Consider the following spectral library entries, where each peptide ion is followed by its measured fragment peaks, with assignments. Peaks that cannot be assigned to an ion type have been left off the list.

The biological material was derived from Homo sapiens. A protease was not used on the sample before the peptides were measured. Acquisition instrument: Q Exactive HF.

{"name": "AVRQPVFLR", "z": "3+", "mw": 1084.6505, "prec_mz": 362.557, "peakList": [[86.0968, 768, "immonium L/I"], [120.0807, 502, "immonium F"], [143.1178, 599, "a2"], [171.1120, 176, "b2"], [175.1184, 736, "y1"], [276.6632, 178, "b5(2+)"], [427.2789, 210, "a4"], [435.2707, 999, "y3"], [455.2731, 656, "b4"], [458.2755, 193, "y7(2+)"]]}
Reliability: 0.99

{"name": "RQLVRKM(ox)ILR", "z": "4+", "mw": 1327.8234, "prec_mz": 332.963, "peakList": [[112.0871, 318, "immonium R-NH3"], [157.1080, 180, "y1-H2O"], [175.1194, 636, "y1"], [257.1716, 177, "a2"], [285.1665, 779, "b2"], [288.2020, 999, "y2"], [316.9607, 232, "precursor-CH4SO(4+)"], [382.7499, 201, "b6-NH3(2+)"], [391.2608, 542, "b6(2+)"], [398.2499, 255, "b3"], [401.2859, 236, "y3"], [434.2973, 618, "y7-CH4SO(2+)"], [466.2966, 171, "y7(2+)"], [466.7980, 176, "y7(2+) M+1"]]}
Reliability: 0.99

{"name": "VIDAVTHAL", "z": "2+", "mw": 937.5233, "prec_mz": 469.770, "peakList": [[72.0813, 804, "immonium V"], [86.0969, 999, "immonium L/I"], [110.0715, 194, "immonium H"], [132.1019, 66, "y1"], [173.1281, 306, "internal VT-CO"], [185.1646, 586, "a2"], [201.1235, 44, "internal VT"], [209.1031, 92, "internal HA"], [213.1598, 64, "b2"], [239.1133, 123, "internal TH"], [310.1505, 31, "internal THA"], [340.1974, 159, "y3"], [381.2143, 38, "b4-H2O"], [441.2441, 75, "y4"], [611.3474, 34, "y6"], [726.3745, 78, "y7"]]}
Reliability: 0.99

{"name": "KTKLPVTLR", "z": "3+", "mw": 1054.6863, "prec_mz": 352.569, "peakList": [[74.0605, 159, "immonium T"], [84.0812, 999, "immonium K-NH3"], [86.0968, 405, "immonium L/I"], [158.0918, 51, "y1-NH3"], [175.1189, 241, "y1"], [230.1496, 94, "b2"], [276.1810, 72, "b5-NH3(2+)"], [284.6954, 62, "b5(2+)"], [288.2029, 64, "y2"], [293.1899, 60, "y5(2+)"], [343.2347, 90, "internal TKL"], [389.2493, 506, "y3"], [453.3174, 57, "b4-H2O"], [488.3199, 170, "y4"], [585.3714, 298, "y5"]]}
Reliability: 0.99